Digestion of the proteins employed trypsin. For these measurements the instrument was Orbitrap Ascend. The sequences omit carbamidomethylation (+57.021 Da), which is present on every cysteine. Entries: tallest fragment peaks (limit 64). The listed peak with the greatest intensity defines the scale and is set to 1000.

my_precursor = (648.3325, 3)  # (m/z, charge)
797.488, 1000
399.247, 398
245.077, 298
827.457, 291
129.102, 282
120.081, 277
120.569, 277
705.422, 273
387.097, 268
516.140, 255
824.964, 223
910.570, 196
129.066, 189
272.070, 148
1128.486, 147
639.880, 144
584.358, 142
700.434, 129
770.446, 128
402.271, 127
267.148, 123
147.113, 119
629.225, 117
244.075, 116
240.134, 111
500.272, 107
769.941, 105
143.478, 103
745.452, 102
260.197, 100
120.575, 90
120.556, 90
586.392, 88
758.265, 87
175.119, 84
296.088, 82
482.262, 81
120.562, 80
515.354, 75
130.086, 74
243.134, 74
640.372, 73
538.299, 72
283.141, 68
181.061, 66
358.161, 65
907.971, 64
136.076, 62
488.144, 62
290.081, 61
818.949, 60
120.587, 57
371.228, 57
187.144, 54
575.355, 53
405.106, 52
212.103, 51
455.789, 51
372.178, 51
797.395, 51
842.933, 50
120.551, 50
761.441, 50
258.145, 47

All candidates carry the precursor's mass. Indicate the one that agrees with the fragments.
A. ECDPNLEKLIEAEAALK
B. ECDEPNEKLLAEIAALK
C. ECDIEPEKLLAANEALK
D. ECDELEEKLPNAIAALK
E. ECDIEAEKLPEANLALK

Select D (ECDELEEKLPNAIAALK). Matching the b and y ions to the spectrum gives 7 for A, 9 for B, 6 for C, 16 for D and 6 for E.

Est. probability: 0.99
Matched peaks:
- y1, 147.113
- y2, 260.197
- y4, 402.271
- y5, 515.354
- y6, 586.392
- y7, 700.434
- y8, 797.488
- y8²⁺, 399.247
- y9, 910.570
- y9²⁺, 455.789
- y11²⁺, 584.358
- y13²⁺, 705.422
- y14²⁺, 769.941
- y15²⁺, 827.457
- b2, 290.081
- b3, 405.106
- y1-H2O, 129.102
- y1-NH3, 130.086
- y11-H2O²⁺, 575.355
- y12-H2O²⁺, 639.880
- y12-NH3²⁺, 640.372
- y15-NH3²⁺, 818.949
- b2-H2O, 272.070
- b3-H2O, 387.097
- b4-H2O, 516.140
- b5-H2O, 629.225
- b6-H2O, 758.265
- b9-H2O, 1128.486
- int. PN, 212.103
- int. EK-H2O, 240.134
- int. EL, 243.134
- int. DE, 245.077
- int. EK, 258.145
- int. PNA, 283.141
- int. DEL, 358.161
- int. EKL, 371.228
- int. ELE, 372.178
- int. LEEK, 500.272
- int. PNAIAA, 538.299
- y14²⁺ 13C, 770.446